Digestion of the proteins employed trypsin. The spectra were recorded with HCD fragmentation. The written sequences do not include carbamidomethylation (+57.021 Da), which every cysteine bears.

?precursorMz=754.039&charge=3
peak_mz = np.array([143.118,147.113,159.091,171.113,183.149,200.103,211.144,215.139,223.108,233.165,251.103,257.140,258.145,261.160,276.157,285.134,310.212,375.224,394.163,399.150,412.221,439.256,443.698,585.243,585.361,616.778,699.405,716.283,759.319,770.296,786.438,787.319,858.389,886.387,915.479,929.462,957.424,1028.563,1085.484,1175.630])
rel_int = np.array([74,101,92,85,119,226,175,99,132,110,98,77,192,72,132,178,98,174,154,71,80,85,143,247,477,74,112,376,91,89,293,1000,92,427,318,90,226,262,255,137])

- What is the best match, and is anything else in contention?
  {"HFENGMAVAQFLESNPLVEK": "secure"}

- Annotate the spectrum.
  143.118 is int(AV-CO) | 147.113 is y1 | 171.113 is int(AV) | 183.149 is int(PL-CO) | 200.103 is int(AQ) | 211.144 is int(PL) | 233.165 is int(FL-CO) | 257.140 is a2 | 258.145 is y2-H2O | 261.160 is int(FL) | 276.157 is y2 | 285.134 is b2 | 310.212 is int(PLV) | 375.224 is y3 | 394.163 is b7^2 | 412.221 is int(SNPL) | 439.256 is int(PLVE) | 443.698 is b8^2 | 585.243 is b5 | 585.361 is y5 | 616.778 is b11^2 | 699.405 is y6 | 716.283 is b6 | 759.319 is a7 | 770.296 is b7-NH3 | 786.438 is y7 | 787.319 is b7 | 858.389 is a8 | 886.387 is b8 | 915.479 is y8 | 957.424 is b9 | 1028.563 is y9 | 1085.484 is b10 | 1175.630 is y10

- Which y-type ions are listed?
  y1, y2, y3, y5, y6, y7, y8, y9 and y10.

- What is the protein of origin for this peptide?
  Cystathionine gamma-lyase (CTH, A0A9L0R180), residues 296 to 315 (other genes whose proteins hold it: 1).

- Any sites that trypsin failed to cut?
  No.